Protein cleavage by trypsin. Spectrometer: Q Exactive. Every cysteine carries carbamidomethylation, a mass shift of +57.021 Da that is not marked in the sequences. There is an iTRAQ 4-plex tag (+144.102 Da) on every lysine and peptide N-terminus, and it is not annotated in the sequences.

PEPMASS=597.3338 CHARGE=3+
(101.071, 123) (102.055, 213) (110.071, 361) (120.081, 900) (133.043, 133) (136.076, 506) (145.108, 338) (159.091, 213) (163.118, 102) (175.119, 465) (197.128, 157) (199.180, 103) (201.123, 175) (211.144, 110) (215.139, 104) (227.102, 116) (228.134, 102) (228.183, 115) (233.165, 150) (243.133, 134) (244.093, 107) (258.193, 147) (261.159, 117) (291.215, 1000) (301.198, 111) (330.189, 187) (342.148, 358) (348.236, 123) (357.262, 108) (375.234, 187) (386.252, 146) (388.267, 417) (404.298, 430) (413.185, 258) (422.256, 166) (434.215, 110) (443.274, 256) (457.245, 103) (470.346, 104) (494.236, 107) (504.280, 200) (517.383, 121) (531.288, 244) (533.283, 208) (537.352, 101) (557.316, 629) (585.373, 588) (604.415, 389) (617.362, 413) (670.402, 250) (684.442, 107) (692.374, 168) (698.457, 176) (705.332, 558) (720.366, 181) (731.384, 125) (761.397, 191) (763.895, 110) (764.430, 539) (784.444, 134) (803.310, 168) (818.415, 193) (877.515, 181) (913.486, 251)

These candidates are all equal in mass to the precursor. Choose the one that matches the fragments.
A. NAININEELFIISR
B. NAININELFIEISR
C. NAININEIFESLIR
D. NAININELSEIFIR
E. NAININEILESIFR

It is B, NAININELFIEISR.

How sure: 0.99
Peak annotations:
E immonium	102.06
F immonium	120.08
tag ion	145.11
y1	175.12
b2	330.19
y3	375.23
b3	443.27
y4	504.28
b4	557.32
y5	617.36
b5	670.40
y6	764.43
b6	784.44
y7	877.52
b7	913.49